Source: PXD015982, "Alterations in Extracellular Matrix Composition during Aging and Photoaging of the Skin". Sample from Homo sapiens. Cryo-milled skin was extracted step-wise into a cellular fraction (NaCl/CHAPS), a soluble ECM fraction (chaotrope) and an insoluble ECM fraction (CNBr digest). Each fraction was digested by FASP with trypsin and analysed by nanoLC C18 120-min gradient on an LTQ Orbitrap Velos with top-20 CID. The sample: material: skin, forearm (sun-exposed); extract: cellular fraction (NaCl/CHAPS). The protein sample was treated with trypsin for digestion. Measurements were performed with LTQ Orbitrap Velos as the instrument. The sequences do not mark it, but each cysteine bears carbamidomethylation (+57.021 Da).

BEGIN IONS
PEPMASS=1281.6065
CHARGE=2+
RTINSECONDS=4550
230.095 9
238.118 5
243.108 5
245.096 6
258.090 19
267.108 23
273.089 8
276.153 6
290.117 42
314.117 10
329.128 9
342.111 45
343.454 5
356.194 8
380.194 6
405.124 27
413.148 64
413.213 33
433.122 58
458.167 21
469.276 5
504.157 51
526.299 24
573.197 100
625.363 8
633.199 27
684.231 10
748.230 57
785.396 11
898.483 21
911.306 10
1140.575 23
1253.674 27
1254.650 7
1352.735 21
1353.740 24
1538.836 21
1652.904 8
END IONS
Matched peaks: internal-PC-CO = 230.095; internal-NQ = 243.108; a2 = 245.096; internal-PC = 258.090; internal-HE = 267.108; b2 = 273.089; y2 = 276.153; internal-PCA = 329.128; internal-LNQ = 356.194; internal-LHE = 380.194; a3 = 405.124; y3 = 413.213; b3 = 433.122; internal-PCAE = 458.167; internal-LNQL = 469.276; b4 = 504.157; y4 = 526.299; internal-PCAED = 573.197; y5 = 625.363; b5 = 633.199; b6-CH4SO = 684.231; b6 = 748.230; y6 = 785.396; y7 = 898.483; b7 = 911.306; y9 = 1140.575; y10 = 1253.674; y11 = 1352.735; y11 M+1 = 1353.740; y13 = 1538.836
Proposed peptides:
#1 (fo)-M(ox)PCAEDYLSVVLNQLCVLHEK	55%
#2 (fo)-MP(ox)CAEDYLSVVLNQLCVLHEK	35%
Protein's organism: Homo sapiens